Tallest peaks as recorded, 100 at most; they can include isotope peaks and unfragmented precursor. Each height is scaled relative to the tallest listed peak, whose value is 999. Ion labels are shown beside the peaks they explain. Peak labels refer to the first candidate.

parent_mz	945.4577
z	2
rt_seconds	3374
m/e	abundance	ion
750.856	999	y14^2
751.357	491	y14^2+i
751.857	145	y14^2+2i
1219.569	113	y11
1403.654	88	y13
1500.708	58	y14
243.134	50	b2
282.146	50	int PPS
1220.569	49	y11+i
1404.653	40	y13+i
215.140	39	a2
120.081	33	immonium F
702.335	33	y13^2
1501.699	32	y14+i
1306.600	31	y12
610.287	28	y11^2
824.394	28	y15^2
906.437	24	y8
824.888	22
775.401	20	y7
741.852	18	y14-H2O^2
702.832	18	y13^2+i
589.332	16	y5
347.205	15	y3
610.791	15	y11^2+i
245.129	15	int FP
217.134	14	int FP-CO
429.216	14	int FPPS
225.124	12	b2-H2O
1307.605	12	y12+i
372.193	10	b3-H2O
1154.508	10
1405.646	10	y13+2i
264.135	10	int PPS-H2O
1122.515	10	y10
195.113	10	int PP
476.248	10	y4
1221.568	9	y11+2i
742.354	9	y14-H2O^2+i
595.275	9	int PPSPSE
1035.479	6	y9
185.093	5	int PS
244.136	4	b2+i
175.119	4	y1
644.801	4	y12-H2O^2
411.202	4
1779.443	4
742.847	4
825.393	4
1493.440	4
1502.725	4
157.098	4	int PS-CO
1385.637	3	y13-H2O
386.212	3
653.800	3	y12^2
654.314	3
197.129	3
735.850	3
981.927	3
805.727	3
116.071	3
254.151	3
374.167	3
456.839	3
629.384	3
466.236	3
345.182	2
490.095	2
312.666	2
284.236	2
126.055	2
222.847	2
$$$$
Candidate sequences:
* ELFPPSPSEMGELEATR (very strong, 99%)
Formula: C82H128N20O29S
Theoretical neutral mass: 1888.8877 Da
Mass error: +7.0 ppm
Intensity explained: 96%
Precursor neutral mass: 1888.901 Da
Residues the ladder does not order: E1-L2, G11-E12, A15-T16

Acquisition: The sample comes from Homo sapiens. The proteins were cleaved with trypsin. Fragmentation by HCD.